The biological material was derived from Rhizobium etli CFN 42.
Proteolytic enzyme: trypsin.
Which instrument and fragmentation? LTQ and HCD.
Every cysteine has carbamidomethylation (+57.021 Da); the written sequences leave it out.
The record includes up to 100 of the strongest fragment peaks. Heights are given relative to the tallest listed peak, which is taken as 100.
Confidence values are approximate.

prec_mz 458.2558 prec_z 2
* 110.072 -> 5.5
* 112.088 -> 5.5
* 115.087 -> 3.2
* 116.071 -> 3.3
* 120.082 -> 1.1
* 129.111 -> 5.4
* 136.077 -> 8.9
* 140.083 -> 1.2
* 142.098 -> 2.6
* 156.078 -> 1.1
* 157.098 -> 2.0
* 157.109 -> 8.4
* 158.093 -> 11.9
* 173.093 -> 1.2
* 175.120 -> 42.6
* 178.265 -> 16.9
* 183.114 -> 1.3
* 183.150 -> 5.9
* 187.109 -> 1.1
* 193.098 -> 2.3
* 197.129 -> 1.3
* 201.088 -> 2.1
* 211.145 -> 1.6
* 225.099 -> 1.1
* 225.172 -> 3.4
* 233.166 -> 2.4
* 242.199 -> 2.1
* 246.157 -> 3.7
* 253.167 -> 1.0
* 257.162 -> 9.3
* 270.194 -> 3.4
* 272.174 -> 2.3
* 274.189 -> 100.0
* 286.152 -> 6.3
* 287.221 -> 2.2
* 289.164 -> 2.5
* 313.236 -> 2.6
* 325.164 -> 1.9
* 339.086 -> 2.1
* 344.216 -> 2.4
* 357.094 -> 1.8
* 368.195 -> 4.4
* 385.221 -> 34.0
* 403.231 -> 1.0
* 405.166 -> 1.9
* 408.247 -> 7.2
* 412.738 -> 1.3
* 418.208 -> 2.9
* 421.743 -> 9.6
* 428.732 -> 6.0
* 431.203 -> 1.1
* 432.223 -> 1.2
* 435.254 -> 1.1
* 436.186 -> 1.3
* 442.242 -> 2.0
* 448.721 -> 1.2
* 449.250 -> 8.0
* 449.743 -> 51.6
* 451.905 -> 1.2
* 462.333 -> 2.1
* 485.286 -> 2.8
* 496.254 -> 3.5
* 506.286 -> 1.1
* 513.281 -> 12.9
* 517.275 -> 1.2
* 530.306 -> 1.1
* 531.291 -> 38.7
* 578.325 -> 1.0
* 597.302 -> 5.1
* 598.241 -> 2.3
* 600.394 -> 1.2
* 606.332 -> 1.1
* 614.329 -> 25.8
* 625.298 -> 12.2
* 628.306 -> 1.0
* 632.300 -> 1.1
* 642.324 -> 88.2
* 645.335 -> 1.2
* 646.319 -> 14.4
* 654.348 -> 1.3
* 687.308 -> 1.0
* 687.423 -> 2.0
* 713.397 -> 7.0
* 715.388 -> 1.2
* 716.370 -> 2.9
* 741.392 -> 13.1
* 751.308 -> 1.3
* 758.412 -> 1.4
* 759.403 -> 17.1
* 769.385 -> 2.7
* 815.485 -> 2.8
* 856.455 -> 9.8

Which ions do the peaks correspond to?
y_2 = 274.189 | b_6 = 642.324 | p-NH3²⁺ = 449.743 | y_1 = 175.120 | y_5 = 531.291 | b_3 = 385.221 | a_6 = 614.329 | y_7 = 759.403 | y_6 = 646.319 | b_7 = 741.392 | b_5 = 513.281 | b_6-NH3 = 625.298 | y_1-NH3 = 158.093 | y_2-NH3 = 257.162 | y_1-H2O = 157.109 | p-H2O²⁺ = 449.250 | a_7 = 713.397 | imm. R-NH3 = 112.088 | b_3-NH3 = 368.195 | b_5-NH3 = 496.254 | b_2 = 270.194 | a_5 = 485.286 | a_2 = 242.199 | AE internal = 201.088 | b_4 = 442.242 | AE-CO internal = 173.093 | b_2-NH3 = 253.167 | y_3 = 403.231 | y_6-H2O = 628.306

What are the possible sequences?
{"RIDGAEVR": "99%"}

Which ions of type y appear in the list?
y1, y2, y3, y5, y6 and y7.

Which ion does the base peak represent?
The ion y_2 accounts for m/z 274.189: the last 2 residues (VR), charge 1+.

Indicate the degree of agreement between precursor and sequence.
Referenced to the computed m/z of 458.2540, the error is +4.0 ppm.